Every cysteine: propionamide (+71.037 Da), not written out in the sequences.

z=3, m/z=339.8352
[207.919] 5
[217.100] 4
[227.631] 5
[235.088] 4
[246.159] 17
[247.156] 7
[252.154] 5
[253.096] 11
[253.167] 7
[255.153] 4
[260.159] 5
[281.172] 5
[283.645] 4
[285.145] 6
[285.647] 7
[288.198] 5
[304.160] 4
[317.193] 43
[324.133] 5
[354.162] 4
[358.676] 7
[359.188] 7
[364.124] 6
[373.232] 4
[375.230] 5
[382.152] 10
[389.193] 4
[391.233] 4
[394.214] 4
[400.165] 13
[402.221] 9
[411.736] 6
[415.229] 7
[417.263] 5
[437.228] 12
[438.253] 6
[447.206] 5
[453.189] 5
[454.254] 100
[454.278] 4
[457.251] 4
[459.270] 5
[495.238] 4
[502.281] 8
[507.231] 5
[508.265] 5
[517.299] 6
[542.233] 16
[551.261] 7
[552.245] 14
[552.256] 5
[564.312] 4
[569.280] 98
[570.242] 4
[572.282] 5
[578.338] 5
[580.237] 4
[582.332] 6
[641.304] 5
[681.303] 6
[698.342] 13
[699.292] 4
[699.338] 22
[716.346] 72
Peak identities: y2 = 246.16, y3 = 317.19, y4 = 454.25, y4++ = 227.63, y5 = 569.28, y5++ = 285.15, y6 = 716.35, y6++ = 358.68, y4-NH3 = 437.23, y5-H2O = 551.26, y5-NH3 = 552.26, y6-H2O = 698.34, DH internal = 253.10, DHA internal = 324.13, FDH internal = 400.17
Peptide candidates:
* MGLFDHAAR	confident
PTMs: none
Share of listed intensity explained: 58%
Bonds covered: 5 of 8
Measured neutral mass: 1016.484 Da
Order taken from the database: M1-L3, A8-R9

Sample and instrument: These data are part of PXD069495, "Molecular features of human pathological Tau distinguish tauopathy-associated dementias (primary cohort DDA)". The biological source of the sample is Homo sapiens. The sample: material: cerebral cortex; clinical group: chronic traumatic encephalopathy; extract: sarkosyl-insoluble fraction. Proteins were digested with trypsin. The measurements were made on timsTOF Pro.